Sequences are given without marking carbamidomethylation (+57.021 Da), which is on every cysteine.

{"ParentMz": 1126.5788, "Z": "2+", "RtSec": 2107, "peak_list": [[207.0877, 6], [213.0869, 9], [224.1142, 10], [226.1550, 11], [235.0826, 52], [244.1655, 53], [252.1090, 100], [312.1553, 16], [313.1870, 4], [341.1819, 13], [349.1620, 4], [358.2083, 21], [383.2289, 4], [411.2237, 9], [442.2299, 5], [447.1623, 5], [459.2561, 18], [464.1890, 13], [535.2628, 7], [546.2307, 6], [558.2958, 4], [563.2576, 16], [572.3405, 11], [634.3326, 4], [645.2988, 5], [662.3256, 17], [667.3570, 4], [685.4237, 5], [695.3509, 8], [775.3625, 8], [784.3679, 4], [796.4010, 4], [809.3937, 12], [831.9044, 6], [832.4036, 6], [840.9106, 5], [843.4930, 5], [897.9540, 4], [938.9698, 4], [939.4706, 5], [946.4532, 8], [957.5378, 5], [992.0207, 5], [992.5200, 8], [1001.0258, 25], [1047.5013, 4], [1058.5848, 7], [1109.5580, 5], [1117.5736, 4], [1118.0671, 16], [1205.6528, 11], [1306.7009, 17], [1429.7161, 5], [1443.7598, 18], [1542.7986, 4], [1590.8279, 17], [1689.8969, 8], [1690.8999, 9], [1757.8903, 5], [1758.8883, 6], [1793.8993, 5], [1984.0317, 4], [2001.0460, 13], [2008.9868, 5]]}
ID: NHPDVVFHTFTNGTLLTNPK, probability 99%
Modifications: none
Molecular formula: C102H154N28O30
Intensity explained: 93%
Cleavages seen: 16 of 19
Species: Coprothermobacter proteolyticus
Neutral mass: 2251.143 Da
Residues whose order the peaks leave open: N1-H2, G13-T14, P19-K20
Assigned peaks:
- 213.0869: PD internal
- 224.1142: a2+
- 226.1550: y2-H2O+
- 235.0826: b2-NH3+
- 244.1655: y2+
- 252.1090: b2+
- 312.1553: PDV internal
- 341.1819: y3-NH3+
- 349.1620: b3+
- 358.2083: y3+
- 411.2237: PDVV internal
- 442.2299: y4-NH3+
- 447.1623: b4-NH3+
- 459.2561: y4+
- 464.1890: b4+
- 535.2628: a5+
- 546.2307: b5-NH3+
- 558.2958: PDVVF internal
- 563.2576: b5+
- 572.3405: y5+
- 634.3326: a6+
- 645.2988: b6-NH3+
- 662.3256: b6+
- 685.4237: y6+
- 695.3509: PDVVFH internal
- 775.3625: b14-H2O++
- 784.3679: b14++
- 809.3937: b7+
- 831.9044: b15-H2O++
- 832.4036: b15-NH3++
- 840.9106: b15++
- 843.4930: y8+
- 938.9698: b17-H2O++
- 939.4706: b17-NH3++
- 946.4532: b8+
- 957.5378: y9+
- 992.0207: y18-H2O++
- 992.5200: y18-NH3++
- 1001.0258: y18++
- 1047.5013: b9+
- 1058.5848: y10+
- 1117.5736: p-H2O++
- 1118.0671: p-NH3++
- 1205.6528: y11+
- 1306.7009: y12+
- 1443.7598: y13+
- 1590.8279: y14+
- 1689.8969: y15+
- 1690.8999: y15+ iso1
- 1793.8993: b16+
- 1984.0317: y18-NH3+
- 2001.0460: y18+
- 2008.9868: b18+

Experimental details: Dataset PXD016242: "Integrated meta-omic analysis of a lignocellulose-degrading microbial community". Conditions of this sample: organism: SEM1b microbial consortium (Ruminiclostridium thermocellum, Coprothermobacter proteolyticus, Methanothermobacter thermautotrophicus and others); material: cells from culture; medium: spruce cellulose medium; time: 23 h. Proteolysis: trypsin. The measurements used Q Exactive as the mass spectrometer and HCD for fragmentation.